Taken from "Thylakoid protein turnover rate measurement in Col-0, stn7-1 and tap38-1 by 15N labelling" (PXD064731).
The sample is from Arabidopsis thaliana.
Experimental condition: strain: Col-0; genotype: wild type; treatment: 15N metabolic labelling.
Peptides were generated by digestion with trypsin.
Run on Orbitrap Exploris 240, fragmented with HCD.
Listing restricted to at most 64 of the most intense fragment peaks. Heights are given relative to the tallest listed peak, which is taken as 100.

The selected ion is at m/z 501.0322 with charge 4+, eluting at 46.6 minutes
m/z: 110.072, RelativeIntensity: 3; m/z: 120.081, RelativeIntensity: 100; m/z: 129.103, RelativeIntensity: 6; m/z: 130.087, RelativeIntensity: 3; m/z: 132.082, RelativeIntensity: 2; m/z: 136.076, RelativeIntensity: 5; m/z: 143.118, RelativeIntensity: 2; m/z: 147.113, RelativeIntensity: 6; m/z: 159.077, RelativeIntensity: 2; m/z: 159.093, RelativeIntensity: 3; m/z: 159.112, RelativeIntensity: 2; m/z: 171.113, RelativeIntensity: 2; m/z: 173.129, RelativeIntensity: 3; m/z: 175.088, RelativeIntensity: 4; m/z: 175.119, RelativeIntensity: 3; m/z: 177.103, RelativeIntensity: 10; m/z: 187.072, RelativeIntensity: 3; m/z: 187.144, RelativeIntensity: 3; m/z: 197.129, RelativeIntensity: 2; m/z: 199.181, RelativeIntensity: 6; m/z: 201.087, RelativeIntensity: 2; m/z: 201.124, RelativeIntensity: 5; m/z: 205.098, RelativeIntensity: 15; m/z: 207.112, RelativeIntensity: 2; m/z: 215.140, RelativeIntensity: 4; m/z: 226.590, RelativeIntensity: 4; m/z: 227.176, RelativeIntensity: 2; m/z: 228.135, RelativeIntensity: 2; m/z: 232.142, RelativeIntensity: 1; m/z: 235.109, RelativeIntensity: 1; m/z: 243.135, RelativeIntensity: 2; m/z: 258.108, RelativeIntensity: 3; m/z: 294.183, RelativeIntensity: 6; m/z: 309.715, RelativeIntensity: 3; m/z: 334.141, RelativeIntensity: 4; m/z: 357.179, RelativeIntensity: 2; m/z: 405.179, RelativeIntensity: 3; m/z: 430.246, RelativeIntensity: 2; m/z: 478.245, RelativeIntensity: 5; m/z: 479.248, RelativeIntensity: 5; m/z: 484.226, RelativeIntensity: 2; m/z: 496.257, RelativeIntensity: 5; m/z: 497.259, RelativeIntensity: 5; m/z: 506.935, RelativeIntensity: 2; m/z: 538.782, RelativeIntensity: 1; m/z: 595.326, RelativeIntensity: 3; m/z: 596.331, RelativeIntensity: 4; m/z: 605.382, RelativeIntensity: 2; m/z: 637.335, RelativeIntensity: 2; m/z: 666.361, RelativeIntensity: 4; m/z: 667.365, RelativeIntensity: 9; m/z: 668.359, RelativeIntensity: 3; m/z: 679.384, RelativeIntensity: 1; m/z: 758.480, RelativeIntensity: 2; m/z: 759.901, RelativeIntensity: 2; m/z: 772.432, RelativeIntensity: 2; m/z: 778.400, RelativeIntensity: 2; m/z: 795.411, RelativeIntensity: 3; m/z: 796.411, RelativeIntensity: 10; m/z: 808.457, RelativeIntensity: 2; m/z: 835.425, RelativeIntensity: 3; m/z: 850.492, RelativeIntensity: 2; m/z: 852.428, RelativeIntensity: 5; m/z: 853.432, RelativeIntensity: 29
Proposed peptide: VSSLAWTGHLVHVAIPASR (confidence 0.40) / something unlisted (confidence 0.60)
Measured neutral mass: 2000.100 Da
Annotated peaks:
m/z: 110.072, RelativeIntensity: 3, ann: imm(H); m/z: 120.081, RelativeIntensity: 100, ann: ?; m/z: 129.103, RelativeIntensity: 6, ann: ?; m/z: 130.087, RelativeIntensity: 3, ann: ?; m/z: 132.082, RelativeIntensity: 2, ann: ?; m/z: 136.076, RelativeIntensity: 5, ann: ?; m/z: 143.118, RelativeIntensity: 2, ann: ?; m/z: 147.113, RelativeIntensity: 6, ann: ?; m/z: 159.077, RelativeIntensity: 2, ann: ?; m/z: 159.093, RelativeIntensity: 3, ann: imm(W); m/z: 159.112, RelativeIntensity: 2, ann: a2; m/z: 171.113, RelativeIntensity: 2, ann: ?; m/z: 173.129, RelativeIntensity: 3, ann: ?; m/z: 175.088, RelativeIntensity: 4, ann: ?; m/z: 175.119, RelativeIntensity: 3, ann: y1; m/z: 177.103, RelativeIntensity: 10, ann: ?; m/z: 187.072, RelativeIntensity: 3, ann: ?; m/z: 187.144, RelativeIntensity: 3, ann: ?; m/z: 197.129, RelativeIntensity: 2, ann: ?; m/z: 199.181, RelativeIntensity: 6, ann: ?; m/z: 201.087, RelativeIntensity: 2, ann: ?; m/z: 201.124, RelativeIntensity: 5, ann: ?; m/z: 205.098, RelativeIntensity: 15, ann: ?; m/z: 207.112, RelativeIntensity: 2, ann: y4-NH3^2; m/z: 215.140, RelativeIntensity: 4, ann: ?; m/z: 226.590, RelativeIntensity: 4, ann: ?; m/z: 227.176, RelativeIntensity: 2, ann: ?; m/z: 228.135, RelativeIntensity: 2, ann: ?; m/z: 232.142, RelativeIntensity: 1, ann: ?; m/z: 235.109, RelativeIntensity: 1, ann: ?; m/z: 243.135, RelativeIntensity: 2, ann: ?; m/z: 258.108, RelativeIntensity: 3, ann: ?; m/z: 294.183, RelativeIntensity: 6, ann: ?; m/z: 309.715, RelativeIntensity: 3, ann: ?; m/z: 334.141, RelativeIntensity: 4, ann: ?; m/z: 357.179, RelativeIntensity: 2, ann: ?; m/z: 405.179, RelativeIntensity: 3, ann: ?; m/z: 430.246, RelativeIntensity: 2, ann: y4; m/z: 478.245, RelativeIntensity: 5, ann: ?; m/z: 479.248, RelativeIntensity: 5, ann: ?; m/z: 484.226, RelativeIntensity: 2, ann: ?; m/z: 496.257, RelativeIntensity: 5, ann: ?; m/z: 497.259, RelativeIntensity: 5, ann: ?; m/z: 506.935, RelativeIntensity: 2, ann: ?; m/z: 538.782, RelativeIntensity: 1, ann: ?; m/z: 595.326, RelativeIntensity: 3, ann: ?; m/z: 596.331, RelativeIntensity: 4, ann: ?; m/z: 605.382, RelativeIntensity: 2, ann: ?; m/z: 637.335, RelativeIntensity: 2, ann: ?; m/z: 666.361, RelativeIntensity: 4, ann: ?; m/z: 667.365, RelativeIntensity: 9, ann: ?; m/z: 668.359, RelativeIntensity: 3, ann: ?; m/z: 679.384, RelativeIntensity: 1, ann: y13^2; m/z: 758.480, RelativeIntensity: 2, ann: ?; m/z: 759.901, RelativeIntensity: 2, ann: ?; m/z: 772.432, RelativeIntensity: 2, ann: y14^2; m/z: 778.400, RelativeIntensity: 2, ann: ?; m/z: 795.411, RelativeIntensity: 3, ann: ?; m/z: 796.411, RelativeIntensity: 10, ann: ?; m/z: 808.457, RelativeIntensity: 2, ann: ?; m/z: 835.425, RelativeIntensity: 3, ann: ?; m/z: 850.492, RelativeIntensity: 2, ann: y8; m/z: 852.428, RelativeIntensity: 5, ann: ?; m/z: 853.432, RelativeIntensity: 29, ann: ?